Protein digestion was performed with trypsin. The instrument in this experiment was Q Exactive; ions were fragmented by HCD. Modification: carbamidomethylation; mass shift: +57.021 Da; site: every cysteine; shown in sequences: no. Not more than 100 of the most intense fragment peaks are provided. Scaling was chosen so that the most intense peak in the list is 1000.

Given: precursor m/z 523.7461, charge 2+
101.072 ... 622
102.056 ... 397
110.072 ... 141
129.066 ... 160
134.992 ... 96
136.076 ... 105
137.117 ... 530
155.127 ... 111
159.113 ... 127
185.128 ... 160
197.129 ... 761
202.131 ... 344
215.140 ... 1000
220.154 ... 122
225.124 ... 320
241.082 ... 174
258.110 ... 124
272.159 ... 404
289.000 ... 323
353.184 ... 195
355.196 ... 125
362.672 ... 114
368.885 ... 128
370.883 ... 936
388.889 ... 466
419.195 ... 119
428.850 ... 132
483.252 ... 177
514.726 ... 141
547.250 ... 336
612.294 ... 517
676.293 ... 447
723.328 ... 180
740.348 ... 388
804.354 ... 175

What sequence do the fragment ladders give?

Precursor record: m/z 523.7461 | charge 2+ | neutral mass 1045.478 Da.

y series, read from the C-terminus, beginning at water plus a proton (19.018):
y1 185.128: +166.110 = R(+10.01)
y2 272.159: +87.031 = S
y3 419.195: +147.036 = M(+15.99)
y4 547.250: +128.055 = Q
y5 676.293: +129.043 = E
y6 804.354: +128.061 = Q
Step from the final y ion to the whole peptide (MH+): 242.13 = a gap consistent with E + L/I, or K + N

These singly charged ions give only part of the sequence: [gap 242.13]QEQM(+15.99)SR(+10.01).

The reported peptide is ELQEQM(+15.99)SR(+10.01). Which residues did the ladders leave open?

242.13 = EL (calculated 242.127)
Whole peptide: calculated 1045.474 Da, measured 1045.478.

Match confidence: secure
Labelled peaks:
mz,ion
185.128,y1 +R(+10.01)
272.159,y2 +S
419.195,y3 +M(+15.99)
547.250,y4 +Q
676.293,y5 +E
804.354,y6 +Q
355.196,y3-64
483.252,y4-64
612.294,y5-64
225.124,b2-18
353.184,b3-18
102.056,a1
215.140,a2
101.072,Imm-Q